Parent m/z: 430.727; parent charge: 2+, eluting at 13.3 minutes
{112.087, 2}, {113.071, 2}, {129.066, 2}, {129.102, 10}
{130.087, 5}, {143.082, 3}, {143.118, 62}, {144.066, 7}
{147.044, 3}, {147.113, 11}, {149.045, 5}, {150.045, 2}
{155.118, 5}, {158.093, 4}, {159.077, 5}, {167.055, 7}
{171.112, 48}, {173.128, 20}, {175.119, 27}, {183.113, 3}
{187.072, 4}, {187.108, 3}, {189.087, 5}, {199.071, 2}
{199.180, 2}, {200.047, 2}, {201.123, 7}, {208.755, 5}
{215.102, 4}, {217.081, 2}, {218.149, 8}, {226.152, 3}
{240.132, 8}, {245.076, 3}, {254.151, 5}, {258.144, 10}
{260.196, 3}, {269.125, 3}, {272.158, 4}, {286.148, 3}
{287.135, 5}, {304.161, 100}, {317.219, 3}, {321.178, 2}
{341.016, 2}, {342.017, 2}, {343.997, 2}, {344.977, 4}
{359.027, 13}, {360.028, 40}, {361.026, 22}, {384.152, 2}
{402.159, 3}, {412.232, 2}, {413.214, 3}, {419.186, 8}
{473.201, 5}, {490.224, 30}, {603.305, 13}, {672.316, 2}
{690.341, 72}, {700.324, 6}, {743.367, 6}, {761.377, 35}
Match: VASLADER
Assignment confidence: very strong, 99%
Modifications: none; Elemental formula: C35H61N11O14; Monoisotopic mass: 859.4399 Da; Explained intensity: 70%; Backbone bonds with an ion: 7 of 7; Order not shown by the fragments: none
What each peak is:
| m/z | ion |
|---|---|
| 112.087 | R-NH3 immonium |
| 143.118 | a2+ |
| 158.093 | y1-NH3+ |
| 159.077 | int. AS |
| 171.112 | b2+ |
| 173.128 | int. SL-CO |
| 175.119 | y1+ |
| 183.113 | int. SL-H2O |
| 187.072 | int. AD |
| 201.123 | int. SL |
| 217.081 | int. DE-CO |
| 240.132 | b3-H2O+ |
| 245.076 | int. DE |
| 254.151 | int. ASL-H2O |
| 258.144 | b3+ |
| 272.158 | int. ASL |
| 286.148 | y2-H2O+ |
| 287.135 | y2-NH3+ |
| 304.161 | y2+ |
| 402.159 | y3-NH3+ |
| 419.186 | y3+ |
| 473.201 | y4-NH3+ |
| 490.224 | y4+ |
| 603.305 | y5+ |
| 690.341 | y6+ |
| 743.367 | y7-H2O+ |
| 761.377 | y7+ |

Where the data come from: Cleaved with trypsin. The measurements used Q Exactive as the mass spectrometer and HCD for fragmentation.